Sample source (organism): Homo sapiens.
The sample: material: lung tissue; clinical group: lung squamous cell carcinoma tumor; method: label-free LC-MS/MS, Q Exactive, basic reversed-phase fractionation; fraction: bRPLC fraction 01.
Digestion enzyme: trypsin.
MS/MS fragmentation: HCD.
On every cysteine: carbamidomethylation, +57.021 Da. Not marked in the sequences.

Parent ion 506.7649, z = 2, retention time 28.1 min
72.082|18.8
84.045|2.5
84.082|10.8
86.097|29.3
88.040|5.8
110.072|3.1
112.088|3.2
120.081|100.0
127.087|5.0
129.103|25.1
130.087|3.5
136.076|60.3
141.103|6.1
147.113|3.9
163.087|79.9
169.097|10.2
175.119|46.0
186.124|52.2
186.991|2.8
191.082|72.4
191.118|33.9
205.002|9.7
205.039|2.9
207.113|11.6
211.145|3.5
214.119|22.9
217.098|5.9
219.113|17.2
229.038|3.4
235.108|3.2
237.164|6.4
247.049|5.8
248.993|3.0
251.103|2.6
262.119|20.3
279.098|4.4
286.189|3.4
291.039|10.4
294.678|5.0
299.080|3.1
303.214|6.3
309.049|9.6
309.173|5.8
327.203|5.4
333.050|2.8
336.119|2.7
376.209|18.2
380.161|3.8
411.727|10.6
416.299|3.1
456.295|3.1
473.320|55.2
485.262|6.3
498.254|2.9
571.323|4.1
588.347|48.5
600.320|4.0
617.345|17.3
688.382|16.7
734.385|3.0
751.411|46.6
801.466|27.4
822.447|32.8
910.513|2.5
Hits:
* [Carbamyl]-FAYDGLKR | near certain
Elemental formula: C46H69N13O13 | Calculated monoisotopic mass: 1011.5138 Da | Precursor mass error: +1.4 ppm | Share of listed intensity explained: 66% | From protein: NADH-ubiquinone oxidoreductase 75 kDa subunit, mitochondrial (NDUFS1, P28331) | Position in protein: 292-299 | Species: Homo sapiens | Precursor neutral mass: 1011.515 Da
Peak labels: 84.082 (imm K-NH3) | 86.097 (imm L/I) | 88.040 (imm D) | 112.088 (imm R-NH3) | 120.081 (imm F) | 136.076 (imm Y) | 163.087 (a1+) | 175.119 (y1+) | 191.082 (b1+) | 207.113 (internal AY-CO) | 235.108 (internal AY) | 237.164 (y4++) | 251.103 (internal YD-CO) | 262.119 (b2+) | 279.098 (internal YD) | 286.189 (y2-NH3+) | 294.678 (y5++) | 303.214 (y2+) | 336.119 (internal YDG) | 376.209 (y6++) | 411.727 (y7++) | 416.299 (y3+) | 456.295 (y4-NH3+) | 473.320 (y4+) | 498.254 (p-NH3++) | 571.323 (y5-NH3+) | 588.347 (y5+) | 734.385 (y6-NH3+) | 751.411 (y6+) | 822.447 (y7+)